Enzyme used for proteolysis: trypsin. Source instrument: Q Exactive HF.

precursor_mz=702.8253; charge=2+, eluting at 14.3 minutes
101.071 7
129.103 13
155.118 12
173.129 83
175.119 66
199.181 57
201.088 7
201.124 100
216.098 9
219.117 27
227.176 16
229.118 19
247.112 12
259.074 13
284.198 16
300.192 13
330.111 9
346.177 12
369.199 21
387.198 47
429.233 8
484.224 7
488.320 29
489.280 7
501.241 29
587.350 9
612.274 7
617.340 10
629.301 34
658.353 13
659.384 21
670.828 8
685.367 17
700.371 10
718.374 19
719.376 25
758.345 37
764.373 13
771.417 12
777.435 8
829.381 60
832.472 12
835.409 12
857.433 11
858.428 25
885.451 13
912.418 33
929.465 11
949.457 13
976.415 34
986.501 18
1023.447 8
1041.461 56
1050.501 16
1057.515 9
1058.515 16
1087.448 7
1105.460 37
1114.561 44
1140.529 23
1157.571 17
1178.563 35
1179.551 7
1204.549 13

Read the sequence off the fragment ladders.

The precursor sits at m/z 702.8253 with charge 2+, so the neutral mass is 1403.636 Da.

y series, read from the C-terminus, beginning at water plus a proton (19.018):
y1 175.119: +156.101 = R
y3 387.198: +212.079 = possibly D + P
y4 501.241: +114.043 = N
y5 629.301: +128.060 = Q
y6 758.345: +129.044 = E
y7 829.381: +71.036 = A
y8 976.415: +147.034 = M(+15.99)
y9 1105.460: +129.045 = E
End of the y ladder to MH+: 299.18 = possibly L/I + W

b series, read from the N-terminus, beginning at a proton (1.007):
b2 201.124: +200.117 = possibly L/I + S, or T + V
b3 300.192: +99.068 = V
b4 429.233: +129.041 = E

Partial sequence: [200.117 Da]VEM[Oxidation]AEQN[212.079 Da]R.

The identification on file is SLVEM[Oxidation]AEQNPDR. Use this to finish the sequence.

Gap 200.117 -> SL (200.116)
Gap 212.079 -> PD (212.080)
Peptide mass: 1403.635 Da (calculated).

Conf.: confident
Assignments: 101.07 (immonium Q), 173.13 (a2), 175.12 (y1), 201.09 (internal AE), 201.12 (b2), 229.12 (internal VE), 300.19 (b3), 387.20 (y3), 429.23 (b4), 501.24 (y4), 612.27 (y5-NH3), 629.30 (y5), 670.83 (parent-CH4SO++), 758.35 (y6), 829.38 (y7), 912.42 (y8-CH4SO), 976.42 (y8), 1041.46 (y9-CH4SO), 1087.45 (y9-H2O), 1105.46 (y9), 1140.53 (y10-CH4SO)